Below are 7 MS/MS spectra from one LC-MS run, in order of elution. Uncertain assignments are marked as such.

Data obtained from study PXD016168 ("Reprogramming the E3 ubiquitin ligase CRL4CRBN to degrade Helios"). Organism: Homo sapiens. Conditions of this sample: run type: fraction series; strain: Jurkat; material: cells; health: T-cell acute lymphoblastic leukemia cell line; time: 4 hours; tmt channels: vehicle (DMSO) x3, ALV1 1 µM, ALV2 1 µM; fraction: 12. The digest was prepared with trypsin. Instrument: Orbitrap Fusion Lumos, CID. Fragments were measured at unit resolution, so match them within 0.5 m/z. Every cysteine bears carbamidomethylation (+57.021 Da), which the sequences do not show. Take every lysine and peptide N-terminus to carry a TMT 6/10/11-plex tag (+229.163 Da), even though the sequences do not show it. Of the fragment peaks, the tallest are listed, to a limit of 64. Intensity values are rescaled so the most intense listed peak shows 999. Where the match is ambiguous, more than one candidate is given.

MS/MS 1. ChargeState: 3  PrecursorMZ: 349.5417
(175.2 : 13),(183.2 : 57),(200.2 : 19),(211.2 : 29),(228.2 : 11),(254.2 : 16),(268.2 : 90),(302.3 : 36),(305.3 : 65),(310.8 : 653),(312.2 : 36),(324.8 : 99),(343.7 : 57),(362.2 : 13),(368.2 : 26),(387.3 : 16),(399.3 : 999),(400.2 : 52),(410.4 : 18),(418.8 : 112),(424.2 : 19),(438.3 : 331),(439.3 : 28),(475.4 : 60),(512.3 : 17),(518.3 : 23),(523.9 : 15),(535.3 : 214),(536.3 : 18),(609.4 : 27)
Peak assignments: none made
Match: unidentified
Neutral mass: 1045.603 Da

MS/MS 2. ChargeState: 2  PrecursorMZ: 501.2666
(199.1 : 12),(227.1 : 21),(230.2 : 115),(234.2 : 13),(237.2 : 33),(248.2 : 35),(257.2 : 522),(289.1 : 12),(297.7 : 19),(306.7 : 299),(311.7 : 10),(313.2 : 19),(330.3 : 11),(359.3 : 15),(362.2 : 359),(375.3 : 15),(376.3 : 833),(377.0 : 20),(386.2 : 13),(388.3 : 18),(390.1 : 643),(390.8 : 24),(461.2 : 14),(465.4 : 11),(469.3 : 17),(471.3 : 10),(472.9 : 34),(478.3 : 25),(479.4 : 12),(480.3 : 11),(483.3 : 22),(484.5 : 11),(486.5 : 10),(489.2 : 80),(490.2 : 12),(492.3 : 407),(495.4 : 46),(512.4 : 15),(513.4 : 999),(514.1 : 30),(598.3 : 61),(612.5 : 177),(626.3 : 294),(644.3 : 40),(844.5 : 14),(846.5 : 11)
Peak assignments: none made
Match: unassigned
Neutral mass: 1000.519 Da

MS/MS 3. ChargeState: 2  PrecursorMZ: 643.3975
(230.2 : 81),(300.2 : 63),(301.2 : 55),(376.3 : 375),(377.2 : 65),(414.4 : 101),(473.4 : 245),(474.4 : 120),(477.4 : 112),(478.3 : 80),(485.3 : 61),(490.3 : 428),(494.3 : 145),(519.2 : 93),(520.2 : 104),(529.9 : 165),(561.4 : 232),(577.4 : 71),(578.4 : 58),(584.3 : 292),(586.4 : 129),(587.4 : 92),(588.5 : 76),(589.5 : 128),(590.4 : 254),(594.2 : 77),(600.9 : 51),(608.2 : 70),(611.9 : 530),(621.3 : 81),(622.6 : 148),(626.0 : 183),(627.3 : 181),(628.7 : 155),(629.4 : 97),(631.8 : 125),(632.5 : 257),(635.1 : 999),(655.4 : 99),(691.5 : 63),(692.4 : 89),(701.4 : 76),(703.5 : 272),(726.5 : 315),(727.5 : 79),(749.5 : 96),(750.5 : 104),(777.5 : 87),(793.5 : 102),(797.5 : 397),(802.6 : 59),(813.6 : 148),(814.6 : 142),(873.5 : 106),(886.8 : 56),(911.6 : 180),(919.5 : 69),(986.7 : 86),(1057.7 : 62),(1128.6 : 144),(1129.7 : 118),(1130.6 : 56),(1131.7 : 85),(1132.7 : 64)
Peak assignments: {"y1": 376.3, "y2": 473.4, "y3": 586.4, "y5 or b5": 813.6, "y1 13C": 377.2}
Match: DQNILPK
Match probability: 25%
Lower-ranked matches: DGALVQPK (prob. 15%); FLPPEPK (prob. 10%)
The evidence is split between these peptides.
Neutral mass: 1284.780 Da

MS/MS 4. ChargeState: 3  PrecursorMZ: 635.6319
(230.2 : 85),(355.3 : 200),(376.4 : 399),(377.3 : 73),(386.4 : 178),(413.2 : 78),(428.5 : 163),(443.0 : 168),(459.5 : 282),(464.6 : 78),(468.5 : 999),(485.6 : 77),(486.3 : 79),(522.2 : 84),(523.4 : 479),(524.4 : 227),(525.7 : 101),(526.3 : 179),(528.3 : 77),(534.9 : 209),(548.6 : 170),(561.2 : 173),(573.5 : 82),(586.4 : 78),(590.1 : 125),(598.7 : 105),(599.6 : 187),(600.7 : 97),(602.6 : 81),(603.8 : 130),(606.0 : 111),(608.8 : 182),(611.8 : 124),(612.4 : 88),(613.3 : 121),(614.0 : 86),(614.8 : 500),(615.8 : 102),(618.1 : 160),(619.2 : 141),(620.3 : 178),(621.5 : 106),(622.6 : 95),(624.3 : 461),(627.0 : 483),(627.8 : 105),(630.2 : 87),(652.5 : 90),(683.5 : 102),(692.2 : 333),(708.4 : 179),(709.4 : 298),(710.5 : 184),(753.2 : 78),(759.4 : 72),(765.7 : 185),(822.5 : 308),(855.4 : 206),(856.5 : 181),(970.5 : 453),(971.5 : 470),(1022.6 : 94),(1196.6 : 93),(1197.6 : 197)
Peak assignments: {"y1": 376.4, "y2": 523.4, "y6++": 548.6, "b8++": 692.2, "b9++": 765.7, "y1 13C": 377.3, "y2 13C": 524.4}
Match: CPYCDFYFM[+15.9949]K
Match probability: 50%
Neutral mass: 1903.874 Da

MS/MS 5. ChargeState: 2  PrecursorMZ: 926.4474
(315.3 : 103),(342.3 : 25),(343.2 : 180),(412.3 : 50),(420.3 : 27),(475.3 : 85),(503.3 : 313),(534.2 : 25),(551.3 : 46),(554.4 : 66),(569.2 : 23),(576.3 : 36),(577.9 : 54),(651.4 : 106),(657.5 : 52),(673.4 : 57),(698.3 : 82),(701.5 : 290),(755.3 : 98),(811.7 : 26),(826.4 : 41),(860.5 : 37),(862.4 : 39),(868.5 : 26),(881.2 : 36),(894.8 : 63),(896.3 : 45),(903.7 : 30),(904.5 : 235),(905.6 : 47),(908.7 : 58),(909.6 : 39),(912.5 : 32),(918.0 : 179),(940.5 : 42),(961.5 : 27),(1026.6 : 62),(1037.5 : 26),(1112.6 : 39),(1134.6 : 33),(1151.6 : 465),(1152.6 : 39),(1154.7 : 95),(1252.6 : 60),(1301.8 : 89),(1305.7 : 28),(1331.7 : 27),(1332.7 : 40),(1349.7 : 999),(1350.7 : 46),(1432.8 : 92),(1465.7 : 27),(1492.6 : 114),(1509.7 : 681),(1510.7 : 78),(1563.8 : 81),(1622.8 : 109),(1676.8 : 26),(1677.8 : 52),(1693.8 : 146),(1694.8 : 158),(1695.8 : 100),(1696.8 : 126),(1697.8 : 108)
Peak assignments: {"y4": 420.3, "y5": 551.3, "y6": 698.3, "y7": 826.4, "y8": 940.5, "y10": 1151.6, "y10++": 576.3, "y11": 1252.6, "y12": 1349.7, "y13": 1509.7, "y13++": 755.3, "b1": 343.2, "b2": 503.3, "b4": 701.5, "b6": 912.5, "b7": 1026.6, "b8": 1154.7, "b9": 1301.8, "b10": 1432.8, "b11": 1563.8, "b13": 1677.8, "y5-NH3": 534.2, "y9-NH3": 1037.5, "y10-NH3": 1134.6, "y12-H2O": 1331.7, "y12-NH3": 1332.7, "y13-NH3": 1492.6, "a1": 315.3, "a2": 475.3, "a4": 673.4, "y10 13C": 1152.6, "y12 13C": 1350.7, "y13 13C": 1510.7}
Match: ICPTPNNQFMMGGR
Match probability: 99%
Modified residues: only the fixed ones
Monoisotopic mass: 1850.8793 Da
Bonds covered: 11 of 13
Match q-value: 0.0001
Neutral mass: 1850.880 Da

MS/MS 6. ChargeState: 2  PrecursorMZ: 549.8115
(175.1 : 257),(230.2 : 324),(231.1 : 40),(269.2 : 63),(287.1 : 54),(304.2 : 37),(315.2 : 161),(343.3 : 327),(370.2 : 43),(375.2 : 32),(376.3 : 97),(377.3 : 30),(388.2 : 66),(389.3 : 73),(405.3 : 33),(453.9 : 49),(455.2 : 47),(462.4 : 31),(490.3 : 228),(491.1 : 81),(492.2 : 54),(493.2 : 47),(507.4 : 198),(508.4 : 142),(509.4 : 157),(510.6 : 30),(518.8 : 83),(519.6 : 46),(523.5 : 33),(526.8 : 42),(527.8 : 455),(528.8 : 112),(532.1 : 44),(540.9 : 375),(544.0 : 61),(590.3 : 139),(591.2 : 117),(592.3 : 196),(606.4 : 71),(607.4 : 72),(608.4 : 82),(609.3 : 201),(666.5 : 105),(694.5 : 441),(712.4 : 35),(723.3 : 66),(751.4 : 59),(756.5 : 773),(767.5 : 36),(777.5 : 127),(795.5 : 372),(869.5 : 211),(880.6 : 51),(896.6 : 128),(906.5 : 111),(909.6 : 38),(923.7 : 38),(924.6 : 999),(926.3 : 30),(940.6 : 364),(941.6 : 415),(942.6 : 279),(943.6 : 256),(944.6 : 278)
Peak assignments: {"y1": 175.1, "y2": 304.2, "y3": 405.3, "y5": 609.3, "y6": 756.5, "b1": 343.3, "b2": 490.3, "b4": 694.5, "b5": 795.5, "b6": 924.6, "y2-NH3": 287.1, "y3-NH3": 388.2, "y5-NH3": 592.3, "b5-H2O": 777.5, "b6-H2O": 906.5, "a1": 315.2, "a2": 462.4, "a4": 666.5, "a5": 767.5, "precursor-H2O++": 540.9, "b2 13C": 491.1}
Match: LFGFTER
Match probability: 75%
Neutral mass: 1097.608 Da

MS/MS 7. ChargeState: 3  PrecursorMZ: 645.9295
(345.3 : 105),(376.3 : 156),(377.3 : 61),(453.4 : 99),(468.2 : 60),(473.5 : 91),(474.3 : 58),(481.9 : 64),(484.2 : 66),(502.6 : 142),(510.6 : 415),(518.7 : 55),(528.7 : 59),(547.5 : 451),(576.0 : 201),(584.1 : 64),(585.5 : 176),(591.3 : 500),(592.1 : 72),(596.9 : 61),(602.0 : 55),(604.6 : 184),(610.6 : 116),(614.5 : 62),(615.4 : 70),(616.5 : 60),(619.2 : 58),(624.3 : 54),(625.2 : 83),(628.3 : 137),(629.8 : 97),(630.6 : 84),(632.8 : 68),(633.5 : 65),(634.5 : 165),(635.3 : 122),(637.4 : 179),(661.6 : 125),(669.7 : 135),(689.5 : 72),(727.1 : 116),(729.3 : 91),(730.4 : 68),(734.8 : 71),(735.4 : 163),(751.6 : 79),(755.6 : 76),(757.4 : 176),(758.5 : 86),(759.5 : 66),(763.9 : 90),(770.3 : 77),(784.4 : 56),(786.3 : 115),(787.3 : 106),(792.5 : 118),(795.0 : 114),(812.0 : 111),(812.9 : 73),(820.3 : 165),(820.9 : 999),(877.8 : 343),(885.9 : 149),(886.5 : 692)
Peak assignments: {"y5": 468.2, "y6": 615.4, "y8": 729.3, "y9": 786.3, "b1": 345.3, "b9++": 510.6, "b10++": 576.0, "b11++": 604.6, "b12++": 632.8, "b13++": 661.6, "b14++": 734.8, "b17++": 820.3, "b18++": 885.9}
Match: DPGMGAM[+15.9949]GGMGGGM[+15.9949]GGGMF
Match probability: 50%
Lower-ranked matches: DPGMGAMGGM[+15.9949]GGGM[+15.9949]GGGMF (prob. 15%); DPGM[+15.9949]GAMGGMGGGM[+15.9949]GGGMF (prob. 10%); DPGMGAM[+15.9949]GGMGGGMGGGM[+15.9949]F (prob. 10%)
The doubt is over which residue is modified.
Neutral mass: 1934.767 Da